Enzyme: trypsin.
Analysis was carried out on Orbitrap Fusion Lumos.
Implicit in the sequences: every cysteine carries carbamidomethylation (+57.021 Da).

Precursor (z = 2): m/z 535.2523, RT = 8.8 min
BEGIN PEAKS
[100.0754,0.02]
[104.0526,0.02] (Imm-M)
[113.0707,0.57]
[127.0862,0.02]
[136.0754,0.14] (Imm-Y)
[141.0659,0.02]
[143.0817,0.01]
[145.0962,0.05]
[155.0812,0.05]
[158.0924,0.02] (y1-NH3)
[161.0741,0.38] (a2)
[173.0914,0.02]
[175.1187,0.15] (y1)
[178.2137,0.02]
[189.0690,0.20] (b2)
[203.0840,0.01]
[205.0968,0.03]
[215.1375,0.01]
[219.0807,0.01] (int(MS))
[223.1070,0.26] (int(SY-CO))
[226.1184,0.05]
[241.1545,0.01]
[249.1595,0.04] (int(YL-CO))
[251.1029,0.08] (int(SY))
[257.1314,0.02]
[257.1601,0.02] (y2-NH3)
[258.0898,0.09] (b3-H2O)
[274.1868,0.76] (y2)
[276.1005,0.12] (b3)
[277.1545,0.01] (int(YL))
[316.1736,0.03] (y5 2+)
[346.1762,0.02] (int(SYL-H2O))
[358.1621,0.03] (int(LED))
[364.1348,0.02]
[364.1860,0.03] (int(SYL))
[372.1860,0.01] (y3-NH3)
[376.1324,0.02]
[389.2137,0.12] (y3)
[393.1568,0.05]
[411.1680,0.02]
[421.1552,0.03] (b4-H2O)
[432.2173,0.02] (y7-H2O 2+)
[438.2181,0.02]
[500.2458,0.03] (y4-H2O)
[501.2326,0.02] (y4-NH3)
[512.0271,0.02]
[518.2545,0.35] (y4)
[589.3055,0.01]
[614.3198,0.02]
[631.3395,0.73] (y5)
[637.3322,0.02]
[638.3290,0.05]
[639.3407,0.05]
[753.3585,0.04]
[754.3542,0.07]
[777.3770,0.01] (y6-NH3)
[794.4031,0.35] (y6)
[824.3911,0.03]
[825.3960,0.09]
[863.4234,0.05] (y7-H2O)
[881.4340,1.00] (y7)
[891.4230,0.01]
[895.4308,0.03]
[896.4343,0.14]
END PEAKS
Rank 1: GMSYLEDVR [0.99]
PTMs: none
Theoretical neutral mass: 1068.4910 Da
Precursor mass error: -0.9 ppm